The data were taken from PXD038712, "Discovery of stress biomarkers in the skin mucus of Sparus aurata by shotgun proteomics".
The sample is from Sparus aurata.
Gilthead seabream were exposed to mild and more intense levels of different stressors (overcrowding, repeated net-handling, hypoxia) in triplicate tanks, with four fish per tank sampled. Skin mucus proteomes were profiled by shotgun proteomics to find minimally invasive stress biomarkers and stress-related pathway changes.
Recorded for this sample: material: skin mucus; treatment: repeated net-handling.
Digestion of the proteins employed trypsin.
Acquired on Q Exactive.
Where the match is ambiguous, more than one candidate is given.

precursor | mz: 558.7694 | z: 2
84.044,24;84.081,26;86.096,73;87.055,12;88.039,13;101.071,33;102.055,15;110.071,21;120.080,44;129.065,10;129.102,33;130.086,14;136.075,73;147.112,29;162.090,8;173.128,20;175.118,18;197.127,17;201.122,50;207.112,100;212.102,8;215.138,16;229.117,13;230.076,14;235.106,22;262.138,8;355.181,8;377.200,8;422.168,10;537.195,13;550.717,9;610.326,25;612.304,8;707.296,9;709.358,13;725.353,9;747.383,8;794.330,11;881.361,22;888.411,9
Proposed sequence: DLYDPTHGAK
Confidence: 90%
Close rivals: none close
Mods: none | Precursor error: -0.4 ppm | Intensity explained: 44% | From protein: 3'-phosphoadenosine 5'-phosphosulfate synthase 1 (PAPSS1, A0A671WZ79) | Precursor neutral mass: 1115.524 Da | Order taken from the database: D1-L2, P5-A9
Peak labels: 86.096 L/I immonium; 136.075 Y immonium; 201.122 a2; 129.102 y1-H2O; 147.112 y1; 84.081 K-NH3 immonium; 610.326 y6; 110.071 H immonium; 130.086 y1-NH3; 229.117 b2; 88.039 a1; 725.353 y7; 888.411 y8
Probably co-isolated: SFSSGIDC[Carbamidomethyl]DK, charge 2, m/z 558.24; its peaks: 235.106 b2; 262.138 y2; 422.168 y3; 537.195 y4; 707.296 y6; 794.330 y7; 881.361 y8